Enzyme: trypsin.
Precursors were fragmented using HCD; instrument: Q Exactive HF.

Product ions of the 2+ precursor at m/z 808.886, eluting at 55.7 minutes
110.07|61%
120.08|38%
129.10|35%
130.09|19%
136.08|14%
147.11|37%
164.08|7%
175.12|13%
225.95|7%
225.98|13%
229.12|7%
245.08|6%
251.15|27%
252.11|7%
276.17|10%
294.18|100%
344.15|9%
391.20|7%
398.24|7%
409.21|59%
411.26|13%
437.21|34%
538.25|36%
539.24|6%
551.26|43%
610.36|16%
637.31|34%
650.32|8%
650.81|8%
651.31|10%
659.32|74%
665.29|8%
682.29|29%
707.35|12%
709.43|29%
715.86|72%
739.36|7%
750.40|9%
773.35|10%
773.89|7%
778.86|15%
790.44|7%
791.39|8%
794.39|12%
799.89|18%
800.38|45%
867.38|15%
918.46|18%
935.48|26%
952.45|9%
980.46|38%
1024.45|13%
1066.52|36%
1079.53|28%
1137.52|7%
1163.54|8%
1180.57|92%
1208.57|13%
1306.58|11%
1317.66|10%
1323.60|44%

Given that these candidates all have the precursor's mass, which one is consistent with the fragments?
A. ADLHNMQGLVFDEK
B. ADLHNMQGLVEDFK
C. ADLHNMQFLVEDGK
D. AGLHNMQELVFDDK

B. The matched b and y ions number 15 for A, 19 for B, 9 for C and 1 for D.

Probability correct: 0.90
Assignments: 110.07: imm H | 120.08: imm F | 129.10: y1-H2O | 130.09: y1-NH3 | 147.11: y1 | 229.12: DL internal | 251.15: LH internal | 252.11: HN internal | 276.17: y2-H2O | 294.18: y2 | 344.15: VED internal | 391.20: y3-H2O | 409.21: y3 | 437.21: b4 | 538.25: y4 | 551.26: b5 | 637.31: y5 | 650.32: y11-H2O++ | 650.81: y11-NH3++ | 659.32: y11++ | 682.29: b6 | 707.35: y12-NH3++ | 715.86: y12++ | 750.40: y6 | 799.89: p-H2O++ | 800.38: p-NH3++ | 867.38: b8 | 918.46: y8-NH3 | 935.48: y8 | 980.46: b9 | 1066.52: y9 | 1079.53: b10 | 1163.54: y10-NH3 | 1180.57: y10 | 1208.57: b11 | 1306.58: b12-NH3 | 1323.60: b12